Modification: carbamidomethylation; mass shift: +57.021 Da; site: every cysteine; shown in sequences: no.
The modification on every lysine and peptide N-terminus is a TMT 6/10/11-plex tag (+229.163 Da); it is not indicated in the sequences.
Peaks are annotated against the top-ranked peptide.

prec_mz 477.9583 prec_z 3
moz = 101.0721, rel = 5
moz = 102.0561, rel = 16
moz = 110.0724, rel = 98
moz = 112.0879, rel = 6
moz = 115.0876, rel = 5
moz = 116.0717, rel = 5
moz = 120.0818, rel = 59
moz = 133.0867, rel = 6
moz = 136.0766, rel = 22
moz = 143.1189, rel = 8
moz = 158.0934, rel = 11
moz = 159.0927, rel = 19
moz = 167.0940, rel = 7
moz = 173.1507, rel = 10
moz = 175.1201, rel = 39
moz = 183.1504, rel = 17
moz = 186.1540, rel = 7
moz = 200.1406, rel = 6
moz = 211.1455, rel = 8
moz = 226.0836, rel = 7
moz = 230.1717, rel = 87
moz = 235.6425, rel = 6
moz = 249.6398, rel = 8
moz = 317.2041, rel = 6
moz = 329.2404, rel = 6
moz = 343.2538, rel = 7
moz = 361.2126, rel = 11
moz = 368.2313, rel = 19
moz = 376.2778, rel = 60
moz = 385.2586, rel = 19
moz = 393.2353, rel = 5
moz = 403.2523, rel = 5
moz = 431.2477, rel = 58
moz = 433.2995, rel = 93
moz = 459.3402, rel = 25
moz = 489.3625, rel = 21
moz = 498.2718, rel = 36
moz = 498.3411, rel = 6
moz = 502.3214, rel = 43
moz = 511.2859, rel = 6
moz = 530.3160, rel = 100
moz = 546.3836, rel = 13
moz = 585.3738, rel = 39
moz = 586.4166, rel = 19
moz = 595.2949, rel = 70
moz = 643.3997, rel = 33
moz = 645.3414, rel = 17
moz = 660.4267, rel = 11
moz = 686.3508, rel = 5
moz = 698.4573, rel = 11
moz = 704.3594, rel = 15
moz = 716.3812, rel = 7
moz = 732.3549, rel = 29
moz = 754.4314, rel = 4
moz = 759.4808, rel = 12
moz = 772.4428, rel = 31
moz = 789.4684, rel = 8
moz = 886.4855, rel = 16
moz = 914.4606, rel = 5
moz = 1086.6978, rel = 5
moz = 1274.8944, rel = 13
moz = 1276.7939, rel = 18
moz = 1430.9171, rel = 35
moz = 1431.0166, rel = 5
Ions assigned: 376.2778 (y_1 +K) | 433.2995 (y_2 +G) | 546.3836 (y_3 +L) | 660.4267 (y_4 +N) | 789.4684 (y_5 +E) | 317.2041 (b_1 +S) | 431.2477 (b_2 +N) | 530.3160 (b_3 +V) | 643.3997 (b_4 +I) | 772.4428 (b_5 +E) | 886.4855 (b_6 +N) | 754.4314 (b_5-H2O) | 403.2523 (a_2) | 502.3214 (a_3) | 102.0561 (imm. E) | 230.1717 (whole tag)
Best match: SNVIENLGK (0.99)
Formula: C57[13C]8H112N14[15N]2O19
Calculated mass: 1430.8499 Da
Intensity explained: 41%
Backbone bonds with an ion: 8 of 8
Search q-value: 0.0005
From protein: Trigger factor (tig, Q0KBK5)
Location: 2-10
Measured neutral mass: 1430.853 Da

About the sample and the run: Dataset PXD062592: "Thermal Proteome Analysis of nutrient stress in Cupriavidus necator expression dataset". Sampled organism(s): Cupriavidus necator H16. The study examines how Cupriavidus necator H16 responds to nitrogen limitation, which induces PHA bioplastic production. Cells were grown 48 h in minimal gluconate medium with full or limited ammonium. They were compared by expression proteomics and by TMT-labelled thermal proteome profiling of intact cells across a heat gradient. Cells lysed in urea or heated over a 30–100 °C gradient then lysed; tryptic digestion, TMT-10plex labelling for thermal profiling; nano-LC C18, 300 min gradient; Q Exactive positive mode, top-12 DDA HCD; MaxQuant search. Recorded for this sample: strain: H16; material: cells. The digest was prepared with trypsin. The mass spectrometer was Q Exactive. Peaks come from MaxQuant's processed lists, in which most multiply charged fragments are given as 1+.